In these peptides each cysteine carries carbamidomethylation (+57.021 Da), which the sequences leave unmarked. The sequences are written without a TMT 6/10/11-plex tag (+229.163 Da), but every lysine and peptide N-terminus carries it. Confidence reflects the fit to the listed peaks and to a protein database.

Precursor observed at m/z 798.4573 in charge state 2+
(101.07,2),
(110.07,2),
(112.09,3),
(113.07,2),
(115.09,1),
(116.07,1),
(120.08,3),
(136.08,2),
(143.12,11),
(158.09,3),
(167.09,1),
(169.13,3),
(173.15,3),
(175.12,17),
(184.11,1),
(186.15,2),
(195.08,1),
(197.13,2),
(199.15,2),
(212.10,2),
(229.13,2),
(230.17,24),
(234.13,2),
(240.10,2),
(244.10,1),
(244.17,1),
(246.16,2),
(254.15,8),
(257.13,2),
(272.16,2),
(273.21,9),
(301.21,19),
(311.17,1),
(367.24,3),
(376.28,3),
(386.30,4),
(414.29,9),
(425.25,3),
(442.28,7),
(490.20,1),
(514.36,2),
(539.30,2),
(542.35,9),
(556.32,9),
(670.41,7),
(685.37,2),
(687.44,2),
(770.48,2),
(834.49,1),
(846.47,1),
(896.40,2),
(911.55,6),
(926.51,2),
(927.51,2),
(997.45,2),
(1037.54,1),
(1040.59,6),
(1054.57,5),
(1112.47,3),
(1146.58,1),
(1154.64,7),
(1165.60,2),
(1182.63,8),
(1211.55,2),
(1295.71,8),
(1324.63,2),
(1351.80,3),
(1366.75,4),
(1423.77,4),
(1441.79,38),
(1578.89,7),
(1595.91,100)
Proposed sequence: AIQQQIENPVAR
Confidence: 99%
Modifications: only the fixed ones
Monoisotopic mass: 1594.8994 Da
Matched intensity: 67%
Backbone bonds with an ion: 9 of 11
Species: Cupriavidus necator
Neutral mass: 1594.900 Da
Order not fixed by the main ion series: Q5-I6, P9-V10
Identified fragments:
mz,ion
175.12,y1
246.16,y2
442.28,y4
556.32,y5
685.37,y6
926.51,y8
1054.57,y9
1182.63,y10
1295.71,y11
301.21,b1
414.29,b2
542.35,b3
670.41,b4
911.55,b6
1040.59,b7
1154.64,b8
158.09,y1-17
229.13,y2-17
425.25,y4-17
539.30,y5-17
1037.54,y9-17
1165.60,y10-17
273.21,a1
386.30,a2
514.36,a3
1595.91,prec
311.17,internal NPV
101.07,immonium Q
112.09,immonium R-17
230.17,cleaved tag
927.51,y8+i

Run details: Material from Cupriavidus necator H16 was analysed. Sample conditions: strain: H16; material: cells. Digestion was done with trypsin. The experiment used Q Exactive as its mass spectrometer. The software merged each recognised isotope cluster into one peak at charge 1.